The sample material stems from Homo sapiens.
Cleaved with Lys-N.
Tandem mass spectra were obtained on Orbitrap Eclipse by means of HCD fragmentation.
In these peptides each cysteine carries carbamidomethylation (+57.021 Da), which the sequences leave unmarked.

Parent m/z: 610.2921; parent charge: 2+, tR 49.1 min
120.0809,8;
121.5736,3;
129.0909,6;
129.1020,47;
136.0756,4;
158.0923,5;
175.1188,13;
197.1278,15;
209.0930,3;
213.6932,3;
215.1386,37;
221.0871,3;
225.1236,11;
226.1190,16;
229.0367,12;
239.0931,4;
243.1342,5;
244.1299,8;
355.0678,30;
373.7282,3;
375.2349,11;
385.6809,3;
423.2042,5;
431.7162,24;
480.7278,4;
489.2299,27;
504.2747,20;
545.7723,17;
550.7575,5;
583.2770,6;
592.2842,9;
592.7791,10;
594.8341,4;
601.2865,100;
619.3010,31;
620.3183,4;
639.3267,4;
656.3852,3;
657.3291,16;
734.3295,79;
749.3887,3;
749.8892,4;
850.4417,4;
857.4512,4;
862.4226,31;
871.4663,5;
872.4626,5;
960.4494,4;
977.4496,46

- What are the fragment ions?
  175.1188 (y1 +R), 375.2349 (y3 +SL), 504.2747 (y4 +E), 619.3010 (y5 +D), 734.3295 (y6 +D), 862.4226 (y7 +K), 431.7162 (y7^2), 977.4496 (y8 +D), 489.2299 (y8^2), 545.7723 (y9^2 +L), 243.1342 (b2 +EL), 601.2865 (b5 +DKD), 158.0923 (y1-NH3), 423.2042 (y7-NH3^2), 225.1236 (b2-H2O), 583.2770 (b5-H2O), 215.1386 (a2), 244.1299 (internal DK)

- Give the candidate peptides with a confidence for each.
  ELDKDDESLR
ID confidence: 99%

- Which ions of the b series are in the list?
  b2 and b5.

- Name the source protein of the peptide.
  Rho GDP-dissociation inhibitor 1 (ARHGDIA, P52565), residues 40 to 49.